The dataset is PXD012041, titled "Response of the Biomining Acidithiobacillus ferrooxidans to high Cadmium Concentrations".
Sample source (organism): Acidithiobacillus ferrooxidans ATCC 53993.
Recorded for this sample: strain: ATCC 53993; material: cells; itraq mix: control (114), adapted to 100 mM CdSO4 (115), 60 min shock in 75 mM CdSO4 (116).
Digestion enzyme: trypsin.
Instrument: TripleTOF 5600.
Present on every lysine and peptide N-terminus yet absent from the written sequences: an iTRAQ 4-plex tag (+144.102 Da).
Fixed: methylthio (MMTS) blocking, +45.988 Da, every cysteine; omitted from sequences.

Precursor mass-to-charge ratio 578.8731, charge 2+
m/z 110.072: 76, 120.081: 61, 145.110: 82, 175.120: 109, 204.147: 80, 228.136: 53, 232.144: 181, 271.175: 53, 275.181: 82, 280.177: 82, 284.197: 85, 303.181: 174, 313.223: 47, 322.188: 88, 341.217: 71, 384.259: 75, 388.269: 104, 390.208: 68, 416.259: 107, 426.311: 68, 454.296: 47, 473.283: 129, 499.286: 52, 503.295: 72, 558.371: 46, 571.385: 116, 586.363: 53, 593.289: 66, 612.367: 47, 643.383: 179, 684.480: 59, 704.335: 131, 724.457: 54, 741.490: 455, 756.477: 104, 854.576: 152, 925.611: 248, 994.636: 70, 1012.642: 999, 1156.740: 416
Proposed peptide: SAIGLGLLLR
Confidence: very strong, 99%
Other contenders: none in contention
Elemental formula: C50[13C]3H97N14[15N]O13 | Precursor mass error: -12.5 ppm | Bonds covered: 8 of 9 | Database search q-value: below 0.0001 | Source protein: 4-hydroxy-3-methylbut-2-en-1-yl diphosphate synthase (flavodoxin) (ispG, B5EJF3) | Protein positions: 220-229 | Measured neutral mass: 1155.732 Da | Order not shown by the fragments: none
Annotation: y1 (175.120) | a1 (204.147) | b1 (232.144) | y2-NH3 (271.175) | a2 (275.181) | internal IGL (284.197) | b2 (303.181) | internal IGLG (341.217) | y3-NH3 (384.259) | a3 (388.269) | b3 (416.259) | b4 (473.283) | a5 (558.371) | y5 (571.385) | b5 (586.363) | b6 (643.383) | y6 (684.480) | y7-NH3 (724.457) | y7 (741.490) | b7 (756.477) | y8 (854.576) | y9 (925.611) | precursor (1156.740)